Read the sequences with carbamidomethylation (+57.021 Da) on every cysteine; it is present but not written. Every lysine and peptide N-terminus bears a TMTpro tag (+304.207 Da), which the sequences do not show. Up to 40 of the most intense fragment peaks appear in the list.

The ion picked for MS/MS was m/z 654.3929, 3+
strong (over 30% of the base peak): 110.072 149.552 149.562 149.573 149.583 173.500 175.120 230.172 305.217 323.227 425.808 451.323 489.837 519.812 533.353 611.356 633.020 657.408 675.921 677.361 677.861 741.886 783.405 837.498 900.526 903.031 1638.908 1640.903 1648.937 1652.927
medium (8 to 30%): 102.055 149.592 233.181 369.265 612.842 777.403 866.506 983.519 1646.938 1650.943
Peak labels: [(451.323, "y(1)"), (611.356, "y(2)"), (783.405, "y(4)"), (983.519, "y(6)"), (612.842, "y(8)^2"), (369.265, "b(1)^2"), (425.808, "b(2)^2"), (489.837, "b(3)^2"), (533.353, "b(4)^2"), (675.921, "b(7)^2"), (305.217, "whole tag")]
Potential peptides:
1) KIQSLGDCK (prob. 99%)
Chemical formula: C67[13C]21H152N16[15N]6O24S | Bonds covered: 7 of 8 | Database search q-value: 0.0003 | Protein: Alanine--tRNA ligase, cytoplasmic (Aars1, Q8BGQ7) | Protein's organism: Mus musculus | Measured neutral mass: 1960.157 Da

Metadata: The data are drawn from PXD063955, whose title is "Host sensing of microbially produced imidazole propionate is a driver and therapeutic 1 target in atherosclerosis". Sampled organism(s): Mus musculus. The proteins had been digested by trypsin. MS2 spectra: HCD, acquired on Orbitrap Fusion.